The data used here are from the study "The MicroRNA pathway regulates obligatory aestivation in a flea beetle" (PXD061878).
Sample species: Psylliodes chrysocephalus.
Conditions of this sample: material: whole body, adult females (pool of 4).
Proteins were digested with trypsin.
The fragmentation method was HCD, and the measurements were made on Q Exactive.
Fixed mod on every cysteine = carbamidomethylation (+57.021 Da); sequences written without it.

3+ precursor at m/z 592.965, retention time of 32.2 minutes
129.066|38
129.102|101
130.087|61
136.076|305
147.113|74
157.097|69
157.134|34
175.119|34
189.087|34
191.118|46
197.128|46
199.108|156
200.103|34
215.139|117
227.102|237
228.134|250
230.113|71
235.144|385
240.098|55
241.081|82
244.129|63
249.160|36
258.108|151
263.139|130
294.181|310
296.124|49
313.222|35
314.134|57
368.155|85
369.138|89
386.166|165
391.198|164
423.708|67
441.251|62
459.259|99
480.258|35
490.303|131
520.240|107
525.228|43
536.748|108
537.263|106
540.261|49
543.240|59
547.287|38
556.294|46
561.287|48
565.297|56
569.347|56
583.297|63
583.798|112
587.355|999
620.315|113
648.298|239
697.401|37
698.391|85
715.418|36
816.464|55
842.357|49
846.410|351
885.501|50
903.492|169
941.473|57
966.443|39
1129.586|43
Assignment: YVQEQPESTQPPVFK
How sure: high
Modified residues: none
Chemical formula: C81H121N19O26
Theoretical neutral mass: 1775.8730 Da
Matched intensity: 69%
Bond coverage: 12 of 14
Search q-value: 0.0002
From protein: Titin (PSYICH_LOCUS13344, A0A9P0D1M7)
Location: 858-872
Precursor neutral mass: 1775.873 Da
Peak annotations:
* 129.102 = y1-H2O
* 130.087 = y1-NH3
* 136.076 = immonium Y
* 147.113 = y1
* 189.087 = int. ST
* 197.128 = y3++
* 199.108 = int. PE-CO
* 227.102 = int. PE
* 228.134 = int. VQ
* 230.113 = int. TQ
* 235.144 = a2
* 240.098 = int. QE-H2O
* 258.108 = int. QE
* 263.139 = b2
* 294.181 = y2
* 296.124 = int. PES-H2O
* 314.134 = int. PES
* 368.155 = int. QEQ-H2O
* 386.166 = int. QEQ
* 391.198 = b3
* 441.251 = int. PPVF
* 490.303 = y4
* 520.240 = b4
* 543.240 = int. PESTQ
* 556.294 = y10-H2O++
* 565.297 = y10++
* 587.355 = y5
* 648.298 = b5
* 698.391 = y6-NH3
* 715.418 = y6
* 816.464 = y7
* 903.492 = y8
* 1129.586 = y10